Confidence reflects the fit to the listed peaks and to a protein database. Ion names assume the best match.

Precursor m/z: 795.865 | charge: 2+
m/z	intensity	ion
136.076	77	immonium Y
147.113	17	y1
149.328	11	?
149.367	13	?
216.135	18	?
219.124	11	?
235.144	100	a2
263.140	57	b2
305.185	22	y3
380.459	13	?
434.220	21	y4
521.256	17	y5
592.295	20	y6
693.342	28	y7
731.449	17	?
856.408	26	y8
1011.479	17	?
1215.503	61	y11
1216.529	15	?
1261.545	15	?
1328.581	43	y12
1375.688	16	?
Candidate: YVIDDEYTASEGTK
ID confidence: 0.99
Chemical formula: C69H103N15O28
Neutral mass: 1589.715 Da

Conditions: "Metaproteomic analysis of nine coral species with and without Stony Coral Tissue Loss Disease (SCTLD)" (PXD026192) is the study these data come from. Coral skeleton with tissue was lysed in 5% SDS by brushing and tip sonication, then reduced (DTT), alkylated (CAA) and trypsin-digested on micro S-traps; label-free bottom-up LC-MS/MS on an Orbitrap Fusion Lumos. Recorded for this sample: organism: Pseudodiploria strigosa; material: coral nubbin (tissue with skeleton). Protease used: trypsin. Analysis was carried out on Orbitrap Fusion Lumos.